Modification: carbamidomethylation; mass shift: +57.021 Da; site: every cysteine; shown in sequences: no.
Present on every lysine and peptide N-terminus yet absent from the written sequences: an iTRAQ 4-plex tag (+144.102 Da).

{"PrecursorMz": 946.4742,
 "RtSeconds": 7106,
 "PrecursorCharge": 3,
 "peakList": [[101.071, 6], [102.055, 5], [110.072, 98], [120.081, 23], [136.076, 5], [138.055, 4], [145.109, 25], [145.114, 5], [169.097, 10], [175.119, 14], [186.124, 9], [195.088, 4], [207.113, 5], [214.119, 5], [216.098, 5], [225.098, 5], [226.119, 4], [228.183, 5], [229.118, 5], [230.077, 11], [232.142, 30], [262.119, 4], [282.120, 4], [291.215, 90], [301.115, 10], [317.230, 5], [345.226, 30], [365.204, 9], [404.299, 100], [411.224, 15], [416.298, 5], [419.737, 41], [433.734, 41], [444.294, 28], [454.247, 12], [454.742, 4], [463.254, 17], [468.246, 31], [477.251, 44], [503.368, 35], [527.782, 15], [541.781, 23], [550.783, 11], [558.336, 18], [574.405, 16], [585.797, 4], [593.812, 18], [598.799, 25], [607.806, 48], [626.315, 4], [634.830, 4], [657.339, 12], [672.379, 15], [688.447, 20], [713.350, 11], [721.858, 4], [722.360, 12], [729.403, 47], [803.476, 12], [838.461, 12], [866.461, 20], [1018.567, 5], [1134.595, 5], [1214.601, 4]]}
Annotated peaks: y1 +K (291.215); y2 +L (404.299); y3 +V (503.368); y4 +A (574.405); y5 +N (688.447); y6 +D (803.476); y8 +SQ (1018.567); b1 +S (232.142); b2 +I (345.226); b3 +V (444.294); b4 +N (558.336); b5 +N (672.379); b6 +G (729.403); b7 +H (866.461); b7^2 (433.734); b8^2 +S (477.251); b9^2 +F (550.783); b10 +N (1214.601); b10^2 (607.806); b11^2 +V (657.339); b12^2 +E (721.858); b8-H2O^2 (468.246); b9-H2O^2 (541.781); b10-H2O^2 (598.799); b12-NH3^2 (713.350); a2 (317.230); a3 (416.298); a7 (838.461); internal-VN-CO (186.124); internal-GH (195.088); internal-VN (214.119); internal-SQ (216.098); internal-HS (225.098); internal-VE (229.118); internal-DN (230.077); internal-FN (262.119); internal-GHS (282.120); internal-DNA (301.115); immonium Q (101.071); immonium E (102.055); immonium H (110.072); immonium F (120.081); cleaved tag (145.109)
Sequences that fit:
1) SIVNNGHSFNVEFDDSQDNAVLK (99%)
Monoisotopic mass: 2836.3871 Da | Precursor mass error: +4.8 ppm | Intensity explained: 82% | Observed mass: 2836.401 Da | Residues whose order the peaks leave open: F13-D15, S16-Q17

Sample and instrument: Sample from Mus musculus. Sample details: material: primary astrocytes; extract: singly phosphorylated peptides; fraction: 2. Protein digestion was performed with trypsin. Data acquired on Q Exactive.